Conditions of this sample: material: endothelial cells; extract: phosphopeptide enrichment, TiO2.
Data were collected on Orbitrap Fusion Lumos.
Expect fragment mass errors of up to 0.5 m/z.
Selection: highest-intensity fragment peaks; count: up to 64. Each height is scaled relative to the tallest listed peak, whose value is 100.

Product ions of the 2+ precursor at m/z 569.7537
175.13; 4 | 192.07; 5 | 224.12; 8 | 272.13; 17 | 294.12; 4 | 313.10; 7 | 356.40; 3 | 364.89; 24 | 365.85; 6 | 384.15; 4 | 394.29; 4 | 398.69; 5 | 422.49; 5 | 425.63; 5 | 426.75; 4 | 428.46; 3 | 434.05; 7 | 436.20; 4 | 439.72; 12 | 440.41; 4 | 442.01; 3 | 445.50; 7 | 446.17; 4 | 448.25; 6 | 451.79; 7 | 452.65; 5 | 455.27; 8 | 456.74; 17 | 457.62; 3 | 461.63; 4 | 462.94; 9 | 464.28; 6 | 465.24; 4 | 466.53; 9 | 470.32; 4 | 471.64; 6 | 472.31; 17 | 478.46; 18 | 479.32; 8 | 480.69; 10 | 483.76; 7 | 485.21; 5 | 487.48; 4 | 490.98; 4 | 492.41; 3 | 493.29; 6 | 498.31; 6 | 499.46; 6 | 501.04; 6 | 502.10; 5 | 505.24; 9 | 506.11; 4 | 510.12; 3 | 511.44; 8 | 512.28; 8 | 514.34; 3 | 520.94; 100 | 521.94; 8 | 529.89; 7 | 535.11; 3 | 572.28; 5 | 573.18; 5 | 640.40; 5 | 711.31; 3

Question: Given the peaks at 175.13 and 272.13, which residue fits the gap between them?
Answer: It works out to 97.00, which fits proline (P) (residue mass 97.05).

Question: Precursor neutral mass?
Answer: The neutral mass is 1137.493 Da, from (m/z − 1.00728) × 2.

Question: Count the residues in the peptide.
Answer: 11 amino acid residues.

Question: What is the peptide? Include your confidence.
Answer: AGS[+79.9663]DAAASRPR, almost certain, 99%

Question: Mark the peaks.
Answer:
m/z 175.13: y1+
m/z 272.13: y2+
m/z 313.10: b4-H3PO4+
m/z 364.89: y7++
m/z 384.15: b5-H3PO4+
m/z 455.27: b6-H3PO4+
m/z 456.74: y9-H3PO4++
m/z 520.94: prec-H3PO4++
m/z 535.11: b6-H2O+

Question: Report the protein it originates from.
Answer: Large ribosomal subunit protein eL6 (Rpl6, P47911), residues 19 to 29.

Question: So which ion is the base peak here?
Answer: m/z 520.94: prec-H3PO4++, the whole peptide after loss of phosphoric acid.

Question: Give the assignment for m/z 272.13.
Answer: mz=272.13; ion=y2+; description=the last 2 residues (PR), charge 1+